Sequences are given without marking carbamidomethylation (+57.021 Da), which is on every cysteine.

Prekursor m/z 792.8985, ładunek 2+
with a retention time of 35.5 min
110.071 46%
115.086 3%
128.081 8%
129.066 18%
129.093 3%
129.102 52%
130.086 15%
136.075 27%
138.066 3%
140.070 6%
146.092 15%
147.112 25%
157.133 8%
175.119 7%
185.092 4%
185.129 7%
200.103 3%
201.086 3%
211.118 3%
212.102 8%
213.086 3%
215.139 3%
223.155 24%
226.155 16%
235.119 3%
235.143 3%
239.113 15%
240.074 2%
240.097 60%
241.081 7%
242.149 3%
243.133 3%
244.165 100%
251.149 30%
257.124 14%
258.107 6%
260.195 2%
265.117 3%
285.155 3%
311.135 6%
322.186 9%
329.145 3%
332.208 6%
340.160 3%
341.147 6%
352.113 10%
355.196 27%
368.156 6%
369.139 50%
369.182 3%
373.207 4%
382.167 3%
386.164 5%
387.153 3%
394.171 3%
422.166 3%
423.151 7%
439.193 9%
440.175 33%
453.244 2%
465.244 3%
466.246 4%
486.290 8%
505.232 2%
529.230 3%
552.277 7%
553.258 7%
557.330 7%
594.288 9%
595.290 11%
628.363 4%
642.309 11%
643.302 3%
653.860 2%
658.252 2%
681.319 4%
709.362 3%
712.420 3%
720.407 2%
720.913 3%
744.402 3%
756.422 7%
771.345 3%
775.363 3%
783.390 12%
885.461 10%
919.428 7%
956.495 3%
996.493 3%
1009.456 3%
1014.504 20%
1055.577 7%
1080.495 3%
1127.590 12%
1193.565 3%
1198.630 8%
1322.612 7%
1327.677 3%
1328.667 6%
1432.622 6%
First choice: QQEALEEQAALEPK picked at isotope +1, 90%
PTMs: none; Formula: C67H110N18O26; Bonds covered: 12 of 13; Protein: CDK5 regulatory subunit-associated protein 3 (CDK5RAP3, Q96JB5); Taxon: Homo sapiens; Order not fixed by the main ion series: none
Annotation:
- y1-H2O, 129.10
- y1-NH3, 130.09
- y1, 147.11
- internal-AL-CO, 157.13
- internal-AL, 185.13
- internal-QA, 200.10
- internal-EA, 201.09
- internal-LE-CO, 215.14
- y2-H2O, 226.16
- b2-H2O, 239.11
- b2-NH3, 240.10
- internal-LE, 243.13
- y2, 244.17
- b2, 257.12
- internal-QE, 258.11
- internal-QEA-H2O, 311.14
- internal-QEA, 329.15
- y3-H2O, 355.20
- b3-H2O, 368.16
- b3-NH3, 369.14
- y3, 373.21
- b3, 386.16
- internal-EEQ, 387.15
- b4-H2O, 439.19
- b4-NH3, 440.18
- y4, 486.29
- b5-H2O, 552.28
- b5-NH3, 553.26
- y5, 557.33
- y6, 628.36
- b6-H2O, 681.32
- y7, 756.42
- precursor-H2O^2+, 783.39
- y8, 885.46
- y9-H2O, 996.49
- b9-H2O, 1009.46
- y9, 1014.50
- b10-H2O, 1080.50
- y10, 1127.59
- b11-H2O, 1193.57
- y11, 1198.63
- b12-H2O, 1322.61
- y12, 1327.68

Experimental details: The sample was taken from Homo sapiens. Recorded for this sample: clinical group: rheumatoid arthritis; material: CD4+ T cells; method: LC-MS/MS Q Exactive. Digestion enzyme: trypsin. Fragment ions were generated by HCD.